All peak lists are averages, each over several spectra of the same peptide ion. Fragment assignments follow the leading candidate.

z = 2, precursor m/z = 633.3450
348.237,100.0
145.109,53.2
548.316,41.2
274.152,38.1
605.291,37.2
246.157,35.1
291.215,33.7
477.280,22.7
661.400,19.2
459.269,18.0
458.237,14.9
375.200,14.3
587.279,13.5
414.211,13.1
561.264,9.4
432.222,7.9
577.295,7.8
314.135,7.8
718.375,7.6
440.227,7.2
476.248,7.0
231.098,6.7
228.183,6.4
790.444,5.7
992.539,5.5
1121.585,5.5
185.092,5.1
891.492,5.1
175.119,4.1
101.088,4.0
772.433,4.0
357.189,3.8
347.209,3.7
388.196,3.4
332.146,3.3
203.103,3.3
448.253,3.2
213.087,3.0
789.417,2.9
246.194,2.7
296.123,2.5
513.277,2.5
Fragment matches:
291.215,y1
348.237,y2
477.280,y3
548.316,y4
661.400,y5
790.444,y6
891.492,y7
992.539,y8
274.152,b1
375.200,b2
476.248,b3
605.291,b4
718.375,b5
789.417,b6
459.269,y3-H2O
772.433,y6-H2O
357.189,b2-H2O
458.237,b3-H2O
587.279,b4-H2O
246.157,a1
347.209,a2
448.253,a3
577.295,a4
185.092,int. TT-H2O
203.103,int. TT
213.087,int. TE-H2O
231.098,int. TE
314.135,int. TTE-H2O
332.146,int. TTE
145.109,whole tag
Candidate: (itraq4)-ETTEIAEGK(itraq4) (confidence 99%)
Elemental formula: C48[13C]6H92N12[15N]2O20
Theoretical neutral mass: 1264.6754 Da
Backbone bonds with an ion: 8 of 8
Protein: Sedoheptulose-1,7-bisphosphatase, chloroplastic (At3g55800, P46283)
Residues: 251-259

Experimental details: Sample source (organism): Arabidopsis thaliana. Fragmentation type: HCD.